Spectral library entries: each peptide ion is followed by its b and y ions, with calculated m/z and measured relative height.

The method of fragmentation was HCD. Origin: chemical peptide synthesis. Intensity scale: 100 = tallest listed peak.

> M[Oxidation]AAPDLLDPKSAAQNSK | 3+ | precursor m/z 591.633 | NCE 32
1. 465.754	100 (y9++)
2. 742.391	97 (y14++)
3. 219.080	72 (b2)
4. 930.500	60 (y9)
5. 705.353	46 (y7)
6. 290.117	40 (b3)
7. 777.910	34 (y15++)
8. 636.351	17 (y12++)
9. 1045.527	15 (y10)
10. 618.321	9 (y6)
11. 693.865	8 (y13++)
12. 813.428	8 (y16++)
13. 547.283	8 (y5)
14. 833.448	8 (y8)
15. 417.227	7 (y8++)
16. 348.188	7 (y3)
17. 234.145	7 (y2)
18. 147.113	5 (y1)
19. 1158.611	5 (y11)
20. 523.267	4 (y10++)
21. 476.246	4 (y4)
22. 579.809	3 (y11++)
23. 615.281	2 (b6)
24. 502.197	2 (b5)
25. 843.392	2 (b8)
26. 1386.722	1 (y13)

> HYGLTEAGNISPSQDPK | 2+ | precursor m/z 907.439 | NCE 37
1. 244.166	100 (y2)
2. 301.130	68 (b2)
3. 671.336	29 (y6)
4. 358.151	20 (b3)
5. 147.113	18 (y1)
6. 943.427	17 (b9)
7. 758.368	17 (y7)
8. 471.235	11 (b4)
9. 701.325	10 (b6)
10. 1570.713	8 (b15)
11. 1056.511	7 (b10)
12. 672.326	6 (y13++)
13. 572.275	6 (b11++)
14. 572.283	6 (b5)
15. 574.283	6 (y5)
16. 1242.596	5 (y12)
17. 1143.543	5 (b11)
18. 871.452	5 (y8)
19. 1113.553	4 (y11)
20. 359.193	4 (y3)

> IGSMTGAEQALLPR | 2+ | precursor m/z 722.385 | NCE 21
1. 272.172	100 (y2)
2. 385.256	70 (y3)
3. 954.537	54 (y9)
4. 1055.584	37 (y10)
5. 1059.514	35 (b11)
6. 1172.598	34 (b12)
7. 826.478	26 (y7)
8. 697.436	19 (y6)
9. 569.377	14 (y5)
10. 498.340	13 (y4)
11. 490.233	12 (b5)
12. 897.515	12 (y8)
13. 946.430	10 (b10)
14. 258.145	10 (b3)
15. 637.332	10 (y12++)
16. 389.185	8 (b4)
17. 747.334	7 (b8)
18. 593.816	7 (y11++)
19. 665.843	7 (y13++)
20. 618.292	7 (b7)
21. 875.393	6 (b9)
22. 528.296	6 (y10++)
23. 175.119	5 (y1)
24. 1186.625	4 (y11)
25. 1330.678	3 (y13)
26. 547.254	2 (b6)
27. 171.113	2 (b2)
28. 1273.657	2 (y12)

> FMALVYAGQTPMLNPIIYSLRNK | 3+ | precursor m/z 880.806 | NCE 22
1. 1040.056	100 (y18++)
2. 923.006	90 (y16++)
3. 958.525	67 (y17++)
4. 1089.591	50 (y19++)
5. 779.942	34 (y13++)
6. 780.436	34 (y6)
7. 350.153	33 (b3)
8. 562.306	30 (b5)
9. 463.237	23 (b4)
10. 1181.651	19 (y21++)
11. 796.406	16 (b7)
12. 830.466	15 (y14++)
13. 279.116	14 (b2)
14. 725.369	13 (b6)
15. 1146.133	11 (y20++)
16. 853.428	10 (b8)
17. 1103.657	9 (y9)
18. 1082.534	8 (b10)
19. 981.486	7 (b9)
20. 617.373	5 (y5)
21. 147.113	3 (y1)

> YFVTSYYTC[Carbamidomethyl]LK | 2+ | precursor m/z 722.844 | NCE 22
1. 311.139	100 (b2)
2. 1035.482	65 (y8)
3. 1134.550	54 (y9)
4. 934.434	32 (y7)
5. 410.207	30 (b3)
6. 847.402	20 (y6)
7. 684.339	18 (y5)
8. 511.255	13 (b4)
9. 521.275	11 (y4)
10. 567.779	8 (y9++)
11. 420.228	6 (y3)
12. 598.287	4 (b5)
13. 1281.618	4 (y10)
14. 147.113	4 (y1)
15. 641.313	3 (y10++)
16. 761.350	2 (b6)
17. 260.197	2 (y2)
18. 924.414	1 (b7)
19. 518.244	1 (y8++)
20. 1298.576	1 (b10)
21. 1025.461	1 (b8)
22. 467.721	1 (y7++)
23. 1185.492	1 (b9)

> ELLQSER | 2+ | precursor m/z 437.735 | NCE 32
1. 519.252	100 (y4)
2. 632.336	89 (y5)
3. 391.194	86 (y3)
4. 175.119	26 (y1)
5. 243.134	21 (b2)
6. 304.162	8 (y2)
7. 316.672	6 (y5++)
8. 745.420	4 (y6)
9. 260.130	2 (y4++)
10. 356.218	1 (b3)

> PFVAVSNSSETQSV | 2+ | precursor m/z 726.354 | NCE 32
1. 415.234	100 (b4)
2. 245.128	73 (b2)
3. 205.118	71 (y2)
4. 344.197	59 (b3)
5. 514.302	46 (b5)
6. 118.086	19 (y1)
7. 601.334	14 (b6)
8. 802.409	12 (b8)
9. 715.377	12 (b7)
10. 1018.484	10 (b10)
11. 333.177	9 (y3)
12. 434.225	9 (y4)

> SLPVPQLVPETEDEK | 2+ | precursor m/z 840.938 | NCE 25
1. 642.820	100 (y11++)
2. 1284.632	56 (y11)
3. 740.880	44 (y13++)
4. 847.368	30 (y7)
5. 298.176	17 (b3)
6. 397.245	11 (b4)
7. 946.436	8 (y8)
8. 1059.520	6 (y9)
9. 1480.753	3 (y13)
10. 201.123	3 (b2)
11. 834.508	3 (b8)
12. 1383.700	2 (y12)
13. 276.155	2 (y2)
14. 692.354	1 (y12++)
15. 1187.579	1 (y10)
16. 621.273	1 (y5)
17. 735.440	1 (b7)
18. 797.422	1 (y14++)
19. 391.182	1 (y3)
20. 594.293	1 (y10++)
21. 622.356	1 (b6)
22. 147.113	1 (y1)
23. 750.315	1 (y6)
24. 494.297	1 (b5)
25. 520.225	1 (y4)

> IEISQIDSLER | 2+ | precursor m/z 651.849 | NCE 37
1. 243.134	100 (b2)
2. 947.479	74 (y8)
3. 504.278	57 (y4)
4. 1060.563	43 (y9)
5. 619.305	34 (y5)
6. 732.389	31 (y6)
7. 175.119	25 (y1)
8. 860.447	19 (y7)
9. 1189.606	11 (y10)
10. 595.307	9 (y10++)
11. 304.162	5 (y2)
12. 356.218	5 (b3)
13. 417.246	4 (y3)
14. 443.250	2 (b4)
15. 571.309	1 (b5)

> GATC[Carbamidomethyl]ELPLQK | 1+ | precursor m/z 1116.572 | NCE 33
1. 485.308	100 (y4)
2. 275.171	12 (y2)
3. 598.392	11 (y5)
4. 632.271	9 (b6)
5. 519.187	8 (b5)
6. 729.324	8 (b7)
7. 388.255	4 (y3)
8. 842.408	4 (b8)
9. 970.466	4 (b9)
10. 727.435	3 (y6)
11. 230.114	2 (b3)
12. 887.466	2 (y7)
13. 390.144	2 (b4)

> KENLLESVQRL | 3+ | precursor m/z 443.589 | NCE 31
1. 602.362	100 (y5)
2. 416.262	100 (y3)
3. 485.272	87 (b4)
4. 731.405	85 (y6)
5. 515.330	40 (y4)
6. 132.102	29 (y1)
7. 372.188	26 (b3)
8. 288.203	20 (y2)
9. 258.145	18 (b2)
10. 598.356	17 (b5)

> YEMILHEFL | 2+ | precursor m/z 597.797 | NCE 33
1. 293.113	100 (b2)
2. 545.272	49 (y4)
3. 902.480	32 (y7)
4. 658.356	21 (y5)
5. 424.154	15 (b3)
6. 132.102	13 (y1)
7. 1031.523	10 (y8)
8. 916.423	10 (b7)
9. 279.170	7 (y2)
10. 537.238	5 (b4)
11. 787.381	5 (b6)
12. 394.194	4 (b6++)
13. 458.715	3 (b7++)
14. 1063.492	3 (b8)
15. 650.322	2 (b5)

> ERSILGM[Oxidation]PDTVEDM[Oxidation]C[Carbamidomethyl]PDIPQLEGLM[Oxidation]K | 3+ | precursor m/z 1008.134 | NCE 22
1. 931.492	100 (y8)
2. 1256.656	38 (y11)
3. 803.408	36 (b7)
4. 466.250	28 (y8++)
5. 1046.455	26 (b18++)
6. 464.254	22 (y4)
7. 628.831	21 (y11++)
8. 883.873	15 (b15++)
9. 599.351	14 (b5)
10. 1110.497	12 (y19++)
11. 803.858	10 (b14++)
12. 1215.604	10 (b11)
13. 593.296	9 (y5)
14. 708.847	9 (y12++)
15. 706.380	8 (y6)
16. 1344.646	7 (b12)
17. 1416.686	7 (y12)
18. 294.148	7 (y2)
19. 1015.488	7 (b9)
20. 486.267	7 (b4)
21. 730.340	6 (b13++)
22. 989.913	6 (b17++)
23. 839.878	6 (y14++)
24. 1044.576	5 (y9)
25. 1606.709	4 (b14)
26. 147.113	4 (y1)
27. 1459.673	4 (b13)
28. 1116.535	4 (b10)
29. 782.364	3 (y13++)
30. 1280.074	3 (b22++)
31. 1212.526	3 (y21++)
32. 1004.457	3 (y17++)
33. 656.373	2 (b6)
34. 407.232	2 (y3)
35. 904.399	2 (y15++)
36. 1766.739	2 (b15)
37. 558.771	2 (b10++)
38. 286.151	2 (b2)
39. 834.439	2 (y7)